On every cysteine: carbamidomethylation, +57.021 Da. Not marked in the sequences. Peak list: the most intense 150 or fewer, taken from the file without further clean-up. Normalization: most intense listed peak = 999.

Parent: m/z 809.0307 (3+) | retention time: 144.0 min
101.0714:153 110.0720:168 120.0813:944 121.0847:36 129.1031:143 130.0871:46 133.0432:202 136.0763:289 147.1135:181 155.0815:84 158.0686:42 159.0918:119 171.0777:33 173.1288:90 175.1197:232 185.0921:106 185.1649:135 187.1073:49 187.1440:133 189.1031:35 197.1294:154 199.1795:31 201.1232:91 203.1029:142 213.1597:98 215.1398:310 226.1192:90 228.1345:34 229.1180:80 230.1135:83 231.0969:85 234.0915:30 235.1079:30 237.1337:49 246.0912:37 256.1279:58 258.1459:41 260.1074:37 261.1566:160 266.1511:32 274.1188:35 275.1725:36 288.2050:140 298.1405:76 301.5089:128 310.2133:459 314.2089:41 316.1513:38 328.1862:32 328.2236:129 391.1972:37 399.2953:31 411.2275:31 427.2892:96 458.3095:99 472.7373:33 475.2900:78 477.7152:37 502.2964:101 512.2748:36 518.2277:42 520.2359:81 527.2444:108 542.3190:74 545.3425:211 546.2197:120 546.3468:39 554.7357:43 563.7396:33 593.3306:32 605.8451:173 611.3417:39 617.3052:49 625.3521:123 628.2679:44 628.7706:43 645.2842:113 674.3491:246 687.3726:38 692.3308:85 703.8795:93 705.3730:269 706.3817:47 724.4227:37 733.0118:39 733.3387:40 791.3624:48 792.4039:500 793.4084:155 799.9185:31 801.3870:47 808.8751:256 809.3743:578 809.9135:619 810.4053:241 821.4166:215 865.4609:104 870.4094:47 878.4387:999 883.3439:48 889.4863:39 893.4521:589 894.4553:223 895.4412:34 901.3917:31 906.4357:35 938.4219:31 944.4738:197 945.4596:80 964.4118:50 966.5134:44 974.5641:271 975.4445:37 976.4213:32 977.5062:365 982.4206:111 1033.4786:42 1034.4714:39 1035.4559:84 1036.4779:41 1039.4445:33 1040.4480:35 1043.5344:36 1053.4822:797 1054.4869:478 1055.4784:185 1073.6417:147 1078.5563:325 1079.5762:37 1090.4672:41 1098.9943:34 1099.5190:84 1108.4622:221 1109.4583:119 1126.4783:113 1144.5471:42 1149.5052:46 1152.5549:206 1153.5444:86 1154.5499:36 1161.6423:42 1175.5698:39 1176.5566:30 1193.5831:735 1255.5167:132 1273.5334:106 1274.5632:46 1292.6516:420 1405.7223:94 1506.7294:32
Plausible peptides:
1. GPTYTDM[+15.9949]TVGSFVCTSCSGILR (confidence 99%)
Molecular formula: C101H161N27O36S3; Cleavages seen: 16 of 21; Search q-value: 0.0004; Protein match: Arf-GAP domain and FG repeat-containing protein 1 (AGFG1, A0A1D5P882); Observed mass: 2424.070 Da; Stretches of unproven order: G1-P2, Y4-T5, D6-T8, G19-I20
Assigned peaks:
| m/z | ion |
|---|---|
| 175.1197 | y1 |
| 288.2050 | y2 |
| 458.3095 | y4 |
| 545.3425 | y5 |
| 705.3730 | y6 |
| 792.4039 | y7 |
| 893.4521 | y8 |
| 1053.4822 | y9 |
| 527.2444 | y9++ |
| 1152.5549 | y10 |
| 155.0815 | b2 |
| 256.1279 | b3 |
| 520.2359 | b5 |
| 883.3439 | b8 |
| 982.4206 | b9 |
| 1039.4445 | b10 |
| 1126.4783 | b11 |
| 1273.5334 | b12 |
| 964.4118 | b9-H2O |
| 975.4445 | b10-CH4SO |
| 1108.4622 | b11-H2O |
| 1255.5167 | b12-H2O |
| 228.1345 | a3 |
| 258.1459 | int(TVG) |
| 391.1972 | int(VGSF) |
| 120.0813 | imm F |
| 133.0432 | imm C(cam) |
| 136.0763 | imm Y |
| 121.0847 | imm F 13C |
| 546.3468 | y5 13C |
| 706.3817 | y6 13C |
| 793.4084 | y7 13C |
| 894.4553 | y8 13C |
| 1040.4480 | b10 13C |
| 1054.4869 | y9 13C |
| 1109.4583 | b11-H2O 13C |

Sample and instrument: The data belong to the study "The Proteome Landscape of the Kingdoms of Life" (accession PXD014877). Automated in-StageTip (PreOmics iST) lysis, reduction and alkylation at 95 °C, trypsin/LysC digestion; eukaryotic peptides fractionated into 8 high-pH reversed-phase fractions; nanoLC on uPAC micropillar columns, label-free DDA on Q Exactive HF-X. Sample conditions: organism: Gallus gallus; fraction: high-pH fraction 7. The enzyme used for digestion was trypsin. Fragmentation technique: HCD.